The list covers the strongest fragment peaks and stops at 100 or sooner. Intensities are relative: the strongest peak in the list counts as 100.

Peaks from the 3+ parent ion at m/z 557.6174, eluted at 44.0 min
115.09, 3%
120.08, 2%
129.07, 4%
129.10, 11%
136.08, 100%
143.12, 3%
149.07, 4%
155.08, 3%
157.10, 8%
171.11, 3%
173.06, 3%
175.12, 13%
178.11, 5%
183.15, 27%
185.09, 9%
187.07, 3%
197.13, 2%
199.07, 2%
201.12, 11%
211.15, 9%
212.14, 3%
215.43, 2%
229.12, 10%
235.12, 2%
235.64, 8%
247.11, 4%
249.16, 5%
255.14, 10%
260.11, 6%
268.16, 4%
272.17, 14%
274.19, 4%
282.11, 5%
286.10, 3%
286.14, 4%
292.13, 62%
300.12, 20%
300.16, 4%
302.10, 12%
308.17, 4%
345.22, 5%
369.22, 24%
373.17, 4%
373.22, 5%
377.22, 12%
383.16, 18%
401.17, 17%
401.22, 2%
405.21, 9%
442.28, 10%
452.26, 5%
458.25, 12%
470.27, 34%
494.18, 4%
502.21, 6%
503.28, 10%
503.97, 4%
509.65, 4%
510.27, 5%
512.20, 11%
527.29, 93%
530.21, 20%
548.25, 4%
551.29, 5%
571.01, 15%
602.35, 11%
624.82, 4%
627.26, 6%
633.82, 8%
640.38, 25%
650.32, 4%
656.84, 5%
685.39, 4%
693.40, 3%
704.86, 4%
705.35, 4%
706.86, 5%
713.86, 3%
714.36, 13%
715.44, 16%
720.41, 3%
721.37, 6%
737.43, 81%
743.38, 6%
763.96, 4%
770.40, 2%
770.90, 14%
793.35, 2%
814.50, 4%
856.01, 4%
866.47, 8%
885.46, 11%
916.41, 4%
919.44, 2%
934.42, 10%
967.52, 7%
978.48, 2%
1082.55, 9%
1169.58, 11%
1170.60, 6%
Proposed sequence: AGYLPSDTEPLGPTPR
Conf.: 99%
Chemical formula: C74H115N19O25
Matched intensity: 67%
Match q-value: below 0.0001
Organism: Frankia alni
Precursor neutral mass: 1669.830 Da
Stretches of unproven order: A1-G2
Peak assignments: y1 (175.12), y2 (272.17), y3 (373.22), y4 (470.27), y4^2 (235.64), y5 (527.29), y6 (640.38), y7 (737.43), y7^2 (369.22), y8 (866.47), y9 (967.52), y10 (1082.55), y11 (1169.58), y12^2 (633.82), b2 (129.07), b3 (292.13), b4 (405.21), b9 (934.42), y2-NH3 (255.14), y3-H2O^2 (178.11), y4-H2O (452.26), y5-NH3 (510.27), y12-H2O^2 (624.82), b9-H2O (916.41), a4 (377.22), int. LG-CO (143.12), int. GP (155.08), int. PS-CO (157.10), int. LG (171.11), int. LP-CO (183.15), int. PS (185.09), int. LP (211.15), int. PLG (268.16), int. PSD-H2O (282.11), int. PSD (300.12), int. PSDT (401.17), int. PSDTE (530.21), int. PSDTEP (627.26), imm(Y) (136.08)

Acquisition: The specimen is from Frankia alni ACN14a. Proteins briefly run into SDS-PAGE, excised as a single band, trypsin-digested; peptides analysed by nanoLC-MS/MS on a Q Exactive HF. Recorded for this sample: strain: ACN14a. Proteolysis: trypsin.